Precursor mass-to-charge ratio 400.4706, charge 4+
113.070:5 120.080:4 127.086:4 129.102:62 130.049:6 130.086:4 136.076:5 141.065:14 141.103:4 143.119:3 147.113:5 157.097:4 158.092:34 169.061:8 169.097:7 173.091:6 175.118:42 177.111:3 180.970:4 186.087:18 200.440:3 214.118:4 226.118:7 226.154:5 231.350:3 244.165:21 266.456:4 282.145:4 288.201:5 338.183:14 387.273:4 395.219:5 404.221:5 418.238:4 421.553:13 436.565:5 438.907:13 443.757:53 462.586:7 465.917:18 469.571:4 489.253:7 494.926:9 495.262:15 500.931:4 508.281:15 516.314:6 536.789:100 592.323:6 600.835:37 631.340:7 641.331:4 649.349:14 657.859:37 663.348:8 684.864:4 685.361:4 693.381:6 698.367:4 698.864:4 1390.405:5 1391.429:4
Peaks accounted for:
175.118  y1 +R
288.201  y2 +L
387.273  y3 +V
516.314  y4 +E
631.340  y5 +D
443.757  y7^2 +VR
508.281  y8^2 +E
536.789  y9^2 +G
600.835  y10^2 +K
657.859  y11^2 +N
438.907  y11^3
693.381  y12^2 +A
462.586  y12^3
214.118  b2 +VN
158.092  y1-NH3
592.323  y10-NH3^2
649.349  y11-NH3^2
684.864  y12-NH3^2
186.087  internal NA
685.361  y12-NH3^2 iso1
Hits: {"VNANKGEVRDEVLR": "99%"}
Modified residues: none
Molecular formula: C66H115N23O23
Theoretical neutral mass: 1597.8536 Da
Precursor mass error: -0.2 ppm
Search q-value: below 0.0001
From protein: SHSP domain-containing protein (PHATRDRAFT_46448, B7G195)
Observed mass: 1597.853 Da
Residues the ladder does not order: V1-N2, V8-R9

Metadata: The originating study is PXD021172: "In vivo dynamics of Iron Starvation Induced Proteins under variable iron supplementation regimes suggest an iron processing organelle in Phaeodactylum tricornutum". Species sampled: Phaeodactylum tricornutum. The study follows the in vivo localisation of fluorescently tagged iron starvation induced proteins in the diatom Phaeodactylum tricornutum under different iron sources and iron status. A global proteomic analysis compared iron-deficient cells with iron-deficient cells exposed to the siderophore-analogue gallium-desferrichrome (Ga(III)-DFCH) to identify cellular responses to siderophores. Recorded for this sample: material: cells. Digestion of the proteins employed trypsin. MS used: Q Exactive Plus.